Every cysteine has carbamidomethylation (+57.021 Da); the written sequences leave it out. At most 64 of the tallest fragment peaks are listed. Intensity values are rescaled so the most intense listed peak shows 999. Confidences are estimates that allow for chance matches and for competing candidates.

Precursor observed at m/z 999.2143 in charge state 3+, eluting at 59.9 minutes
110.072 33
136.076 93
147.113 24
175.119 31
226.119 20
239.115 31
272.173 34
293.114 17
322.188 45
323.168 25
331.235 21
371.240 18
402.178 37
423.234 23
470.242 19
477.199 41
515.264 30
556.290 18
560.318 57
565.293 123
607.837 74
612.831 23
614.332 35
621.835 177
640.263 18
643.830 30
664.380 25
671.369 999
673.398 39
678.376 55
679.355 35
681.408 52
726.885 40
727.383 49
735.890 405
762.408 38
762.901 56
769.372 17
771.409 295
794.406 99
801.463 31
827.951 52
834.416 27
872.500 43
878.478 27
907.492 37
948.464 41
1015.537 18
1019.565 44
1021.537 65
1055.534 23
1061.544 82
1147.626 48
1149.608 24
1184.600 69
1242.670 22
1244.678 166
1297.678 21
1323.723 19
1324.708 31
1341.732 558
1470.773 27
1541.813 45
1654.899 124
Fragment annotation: 175.119 -> y1+, 560.318 -> y5+, 673.398 -> y6+, 801.463 -> y7+, 872.500 -> y8+, 1019.565 -> y9+, 1147.626 -> y11+, 1244.678 -> y12+, 1341.732 -> y13+, 671.369 -> y13++, 322.188 -> b3+, 423.234 -> b4+, 878.478 -> b8+, 1015.537 -> b9+, 565.293 -> b10++, 1242.670 -> b11+, 621.835 -> b11++, 678.376 -> b12++, 1470.773 -> b13+, 735.890 -> b13++, 1541.813 -> b14+, 771.409 -> b14++, 1654.899 -> b15+, 827.951 -> b15++, 614.332 -> y12-NH3++, 1323.723 -> y13-H2O+, 1324.708 -> y13-NH3+, 556.290 -> b10-H2O++, 612.831 -> b11-H2O++, 726.885 -> b13-H2O++, 727.383 -> b13-NH3++, 762.408 -> b14-H2O++, 762.901 -> b14-NH3++, 226.119 -> int. PGA, 239.115 -> int. HT, 470.242 -> int. PPGAF, 110.072 -> H immonium
Shortlist:
#1 ALHTLNLDHNLIDALPPGAFAQLGQLSR, high
Modified residues: none
Elemental formula: C134H215N39O39
Theoretical neutral mass: 2994.6039 Da
Bonds covered: 18 of 27
Residues whose order the peaks leave open: A1-H3, L5-D8, G18-A19, G24-S27

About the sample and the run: Source organism: Homo sapiens. Spectra were acquired by HCD fragmentation.